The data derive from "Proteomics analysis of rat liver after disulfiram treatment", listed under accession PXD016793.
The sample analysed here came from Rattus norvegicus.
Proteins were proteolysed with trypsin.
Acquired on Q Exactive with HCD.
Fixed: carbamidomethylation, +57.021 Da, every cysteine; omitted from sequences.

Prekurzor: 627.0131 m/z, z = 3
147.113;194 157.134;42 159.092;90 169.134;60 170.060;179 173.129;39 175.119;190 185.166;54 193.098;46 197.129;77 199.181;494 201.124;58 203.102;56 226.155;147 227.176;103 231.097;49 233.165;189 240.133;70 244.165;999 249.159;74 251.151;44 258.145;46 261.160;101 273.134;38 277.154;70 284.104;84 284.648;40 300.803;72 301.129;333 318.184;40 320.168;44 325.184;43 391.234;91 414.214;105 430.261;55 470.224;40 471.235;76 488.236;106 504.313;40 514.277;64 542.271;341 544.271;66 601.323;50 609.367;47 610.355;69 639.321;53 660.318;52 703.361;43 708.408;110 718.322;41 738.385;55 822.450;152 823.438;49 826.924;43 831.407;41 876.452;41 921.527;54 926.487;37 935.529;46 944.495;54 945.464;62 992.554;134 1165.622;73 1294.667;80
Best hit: IITEKETEINGFLFPK
Est. probability: 0.99
Modified residues: none
Elemental formula: C88H139N19O26
Theoretical neutral mass: 1878.0139 Da
Intensity explained: 43%
Bond coverage: 10 of 15
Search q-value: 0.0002
Observed mass: 1878.017 Da
Order taken from the database: T3-K5, T7-E8, G11-F12
Annotation:
  147.113 y1
  199.181 a2
  226.155 y2-H2O
  227.176 b2
  244.165 y2
  391.234 y3
  488.236 internal TEKE
  504.313 y4
  639.321 y11-NH3++
  708.408 y6
  822.450 y7
  826.924 y14++
  926.487 b8-H2O
  935.529 y8
  944.495 b8
  1165.622 y10
  1294.667 y11